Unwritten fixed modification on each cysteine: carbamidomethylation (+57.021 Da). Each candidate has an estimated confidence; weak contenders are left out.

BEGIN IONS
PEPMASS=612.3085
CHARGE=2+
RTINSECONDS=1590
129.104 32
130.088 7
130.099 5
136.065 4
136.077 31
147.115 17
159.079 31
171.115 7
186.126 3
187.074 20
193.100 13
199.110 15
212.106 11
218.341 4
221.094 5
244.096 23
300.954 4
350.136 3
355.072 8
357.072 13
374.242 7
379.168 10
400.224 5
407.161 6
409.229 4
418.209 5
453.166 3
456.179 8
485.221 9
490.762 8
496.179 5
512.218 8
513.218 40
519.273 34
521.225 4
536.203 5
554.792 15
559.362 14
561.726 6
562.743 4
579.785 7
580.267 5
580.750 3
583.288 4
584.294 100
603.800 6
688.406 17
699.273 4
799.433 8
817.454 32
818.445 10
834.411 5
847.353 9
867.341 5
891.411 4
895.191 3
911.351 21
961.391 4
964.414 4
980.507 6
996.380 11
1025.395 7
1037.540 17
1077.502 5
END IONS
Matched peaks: 147.12 y(1) | 374.24 y(3) | 559.36 y(5) | 688.41 y(6) | 817.45 y(7) | 409.23 y(7)^2 | 490.76 y(8)^2 | 1037.54 y(9) | 519.27 y(9)^2 | 554.79 y(10)^2 | 187.07 b(2) | 244.10 b(3) | 407.16 b(4) | 536.20 b(5) | 964.41 b(9) | 1077.50 b(10) | 129.10 y(1)-H2O | 130.09 y(1)-NH3 | 799.43 y(7)-H2O | 400.22 y(7)-H2O^2 | 159.08 a(2) | 379.17 a(4) | 186.13 GK internal | 193.10 GY-CO internal | 221.09 GY internal | 350.14 GYE internal | 136.08 immonium Y
Peptide: DAGYEEGKNLK
Match confidence: almost certain, 99%
Could also be: none
Molecular formula: C52H82N14O20 | Theoretical neutral mass: 1222.5830 Da | Matched intensity: 50% | Taxon: Carnobacterium maltaromaticum

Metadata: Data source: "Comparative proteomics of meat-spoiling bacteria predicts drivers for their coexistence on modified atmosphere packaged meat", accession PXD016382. Sample details: material: bacterial cells; medium: meat simulation medium; time: exponential growth phase. Proteins were subjected to digestion with trypsin. Setup: Q Exactive HF-X, HCD.